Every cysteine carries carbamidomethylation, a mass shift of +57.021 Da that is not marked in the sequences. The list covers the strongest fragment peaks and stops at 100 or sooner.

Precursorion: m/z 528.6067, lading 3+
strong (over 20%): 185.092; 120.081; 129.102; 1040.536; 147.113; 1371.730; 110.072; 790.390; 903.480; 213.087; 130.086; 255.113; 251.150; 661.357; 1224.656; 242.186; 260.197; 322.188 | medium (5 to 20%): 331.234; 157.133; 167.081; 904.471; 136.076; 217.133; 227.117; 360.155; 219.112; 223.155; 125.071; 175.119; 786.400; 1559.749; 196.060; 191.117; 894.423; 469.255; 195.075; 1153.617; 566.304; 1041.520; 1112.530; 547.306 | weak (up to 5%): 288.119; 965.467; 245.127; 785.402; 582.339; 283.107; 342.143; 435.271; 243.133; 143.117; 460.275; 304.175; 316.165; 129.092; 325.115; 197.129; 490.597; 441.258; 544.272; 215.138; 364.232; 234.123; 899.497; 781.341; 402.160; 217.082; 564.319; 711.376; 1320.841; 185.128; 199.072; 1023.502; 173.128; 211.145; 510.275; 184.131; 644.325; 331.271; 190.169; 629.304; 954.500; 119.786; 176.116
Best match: DPFALHLENSEALK
Match confidence: high, 99%
Formula: C71H110N18O23
Mass error: -0.5 ppm
Matched intensity: 79%
Bonds covered: 12 of 13
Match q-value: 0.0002
Residues the ladder does not order: D1-P2
Fragment matches: 147.113 y1 +K, 260.197 y2 +L, 331.234 y3 +A, 460.275 y4 +E, 547.306 y5 +S, 661.357 y6 +N, 790.390 y7 +E, 903.480 y8 +L, 1040.536 y9 +H, 1153.617 y10 +L, 1224.656 y11 +A, 1371.730 y12 +F, 213.087 b2 +DP, 360.155 b3 +F, 544.272 b5 +AL, 129.102 y1-H2O, 130.086 y1-NH3, 242.186 y2-H2O, 644.325 y6-NH3, 1023.502 y9-NH3, 195.075 b2-H2O, 342.143 b3-H2O, 185.092 a2, 157.133 int(AL-CO), 185.128 int(AL), 191.117 int(FA-CO), 199.072 int(SE-H2O), 215.138 int(LE-CO), 217.082 int(SE), 217.133 int(PF-CO), 219.112 int(FA), 223.155 int(LH-CO), 243.133 int(LE), 245.127 int(PF), 251.150 int(LH), 288.119 int(SEA), 316.165 int(PFA), 322.188 int(ALH), 364.232 int(LHL), 402.160 int(NSEA), 435.271 int(ALHL), 469.255 int(FALH), 566.304 int(PFALH), 110.072 H immonium, 120.081 F immonium

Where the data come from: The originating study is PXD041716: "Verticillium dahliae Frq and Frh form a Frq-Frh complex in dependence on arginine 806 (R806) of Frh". Sample source (organism): Verticillium dahliae JR2. Sample details: strain: JR2; material: mycelium; medium: simulated xylem medium; time: 2 days; extract: GFP pull-down eluate. Proteolysis: trypsin. Measurements were performed with Q Exactive HF as the instrument. Note that fragments of known charge are reported as if singly charged.